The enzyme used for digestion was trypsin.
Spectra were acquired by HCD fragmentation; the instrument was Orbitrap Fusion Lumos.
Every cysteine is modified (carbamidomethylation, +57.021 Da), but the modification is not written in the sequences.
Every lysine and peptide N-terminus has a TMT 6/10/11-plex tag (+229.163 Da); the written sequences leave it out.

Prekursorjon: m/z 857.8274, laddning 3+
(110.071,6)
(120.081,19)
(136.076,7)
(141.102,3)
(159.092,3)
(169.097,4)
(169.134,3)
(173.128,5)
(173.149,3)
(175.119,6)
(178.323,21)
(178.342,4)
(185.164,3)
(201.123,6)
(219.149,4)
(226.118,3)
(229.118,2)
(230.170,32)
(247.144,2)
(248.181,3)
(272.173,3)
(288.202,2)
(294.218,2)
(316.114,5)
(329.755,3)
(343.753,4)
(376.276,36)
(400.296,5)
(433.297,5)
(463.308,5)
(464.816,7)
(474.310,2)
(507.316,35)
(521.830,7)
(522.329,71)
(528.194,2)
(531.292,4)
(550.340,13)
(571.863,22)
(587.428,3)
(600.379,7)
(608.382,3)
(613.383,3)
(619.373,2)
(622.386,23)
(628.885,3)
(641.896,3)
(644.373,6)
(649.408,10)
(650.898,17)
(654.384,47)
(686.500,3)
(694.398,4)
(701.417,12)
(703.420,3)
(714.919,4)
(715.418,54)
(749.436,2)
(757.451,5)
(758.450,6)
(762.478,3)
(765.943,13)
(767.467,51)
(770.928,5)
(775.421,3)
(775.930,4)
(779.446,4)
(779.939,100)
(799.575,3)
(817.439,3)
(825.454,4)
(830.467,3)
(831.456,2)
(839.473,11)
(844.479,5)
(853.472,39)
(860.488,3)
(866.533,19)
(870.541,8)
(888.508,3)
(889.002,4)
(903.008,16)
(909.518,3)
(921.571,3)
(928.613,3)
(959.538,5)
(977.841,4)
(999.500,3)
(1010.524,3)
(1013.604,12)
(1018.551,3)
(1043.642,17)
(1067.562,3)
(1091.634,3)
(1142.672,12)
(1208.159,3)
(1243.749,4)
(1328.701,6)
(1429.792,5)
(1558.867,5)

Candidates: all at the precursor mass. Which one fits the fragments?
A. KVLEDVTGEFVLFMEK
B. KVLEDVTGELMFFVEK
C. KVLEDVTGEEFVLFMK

C. Compare the matched b and y ions: 17 for A, 17 for B and 26 for C.

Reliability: 0.99
Labelled peaks:
376.276	y1
507.316	y2
654.384	y3
767.467	y4
866.533	y5
1013.604	y6
1328.701	y9
587.428	b1
294.218	b1++
686.500	b2
343.753	b2++
799.575	b3
400.296	b3++
928.613	b4
464.816	b4++
1043.642	b5
522.329	b5++
571.863	b6++
622.386	b7++
650.898	b8++
715.418	b9++
1558.867	b10
779.939	b10++
853.472	b11++
903.008	b12++
959.538	b13++
613.383	b7-H2O++
641.896	b8-H2O++
770.928	b10-H2O++
844.479	b11-H2O++
173.128	internal VT-CO
201.123	internal VT
219.149	internal FV-CO
247.144	internal FV
316.114	internal GEE
120.081	imm. F
230.170	cleaved tag